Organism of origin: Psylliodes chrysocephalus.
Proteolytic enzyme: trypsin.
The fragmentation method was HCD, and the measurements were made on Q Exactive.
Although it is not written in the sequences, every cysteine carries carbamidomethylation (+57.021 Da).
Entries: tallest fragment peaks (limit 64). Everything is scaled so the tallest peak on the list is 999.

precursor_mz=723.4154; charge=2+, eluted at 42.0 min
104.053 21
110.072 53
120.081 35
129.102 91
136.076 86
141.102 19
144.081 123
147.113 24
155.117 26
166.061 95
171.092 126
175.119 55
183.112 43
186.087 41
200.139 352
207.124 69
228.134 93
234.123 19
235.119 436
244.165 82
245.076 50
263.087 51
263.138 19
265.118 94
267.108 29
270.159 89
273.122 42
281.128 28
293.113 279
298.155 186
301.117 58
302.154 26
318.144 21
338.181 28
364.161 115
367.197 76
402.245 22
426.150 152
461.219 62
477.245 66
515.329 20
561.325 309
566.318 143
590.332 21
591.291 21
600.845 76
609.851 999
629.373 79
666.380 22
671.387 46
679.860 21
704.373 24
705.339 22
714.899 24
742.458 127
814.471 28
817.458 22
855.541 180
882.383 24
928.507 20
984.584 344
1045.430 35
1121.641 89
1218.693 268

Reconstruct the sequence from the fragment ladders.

The neutral mass is 1444.816 Da for the 2+ precursor at m/z 723.4154.

y ions read from the C-terminal end; the starting point is water plus a proton (19.018):
y1 175.119: +156.101 = R
y3 402.245: +227.126 = a gap, perhaps A + R, or L/I + N, or Q + V
y4 515.329: +113.084 = L/I
y5 629.373: +114.044 = N
y6 742.458: +113.085 = L/I
y7 855.541: +113.083 = L/I
y8 984.584: +129.043 = E
y9 1121.641: +137.057 = H
y10 1218.693: +97.052 = P
The whole peptide (MH+) lies 227.13 above the last y ion, matching a gap, perhaps A + R, or L/I + N, or Q + V

We read the b series from the N-terminus, starting from a proton (1.007):
b2 228.134: +227.127 = a gap, perhaps A + R, or L/I + N, or Q + V
b ion 591.291: +363.157 = a gap (residues unknown)
b ion 704.373: +113.082 = L/I
b ion 817.458: +113.085 = L/I

That gives <gap 227.127>PHELLNL<gap 227.126>R; these steps do not settle the rest. Leu and Ile weigh the same, so both are written L.

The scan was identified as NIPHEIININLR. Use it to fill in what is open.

227.127 = NI (calculated 227.127)
227.126 = NL (calculated 227.127)
The peptide's calculated mass is 1444.815 Da.

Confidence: 99%
Peak assignments: y10^2 at 609.851 | int. PH at 235.119 | a2 at 200.139 | y8 at 984.584 | y9^2 at 561.325 | y10 at 1218.693 | y7 at 855.541 | y6 at 742.458 | int. PHE at 364.161 | b2 at 228.134 | y9 at 1121.641 | y5 at 629.373 | y10-18^2 at 600.845 | int. PH-28 at 207.124 | int. IPHE at 477.245 | y1 at 175.119 | immonium H at 110.072 | int. HE at 267.108 | b6 at 704.373 | precursor-17^2 at 714.899 | b7 at 817.458 | y3 at 402.245 | int. PHEII at 590.332 | b5 at 591.291 | y4 at 515.329